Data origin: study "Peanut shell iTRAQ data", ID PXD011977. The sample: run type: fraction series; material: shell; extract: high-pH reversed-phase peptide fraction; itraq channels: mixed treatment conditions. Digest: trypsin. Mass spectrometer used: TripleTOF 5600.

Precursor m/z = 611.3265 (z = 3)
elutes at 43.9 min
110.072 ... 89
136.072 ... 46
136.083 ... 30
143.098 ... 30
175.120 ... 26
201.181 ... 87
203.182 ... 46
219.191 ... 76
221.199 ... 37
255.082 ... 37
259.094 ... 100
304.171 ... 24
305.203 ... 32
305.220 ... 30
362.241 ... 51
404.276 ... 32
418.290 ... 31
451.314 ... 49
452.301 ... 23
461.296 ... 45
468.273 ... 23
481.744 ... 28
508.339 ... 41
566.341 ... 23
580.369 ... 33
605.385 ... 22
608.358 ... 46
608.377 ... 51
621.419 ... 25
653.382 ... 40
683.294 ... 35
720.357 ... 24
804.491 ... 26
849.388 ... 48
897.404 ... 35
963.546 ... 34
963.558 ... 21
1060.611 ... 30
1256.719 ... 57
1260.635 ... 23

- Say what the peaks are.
  608.377: b3, 362.241: b1, 461.296: b2, 897.404: y7, 683.294: y5, 580.369: a3, 175.120: y1, 804.491: b5-H2O

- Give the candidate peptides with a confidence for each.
  (+304.21)-GVFITIVDYSEER
Reliability: near certain, 98%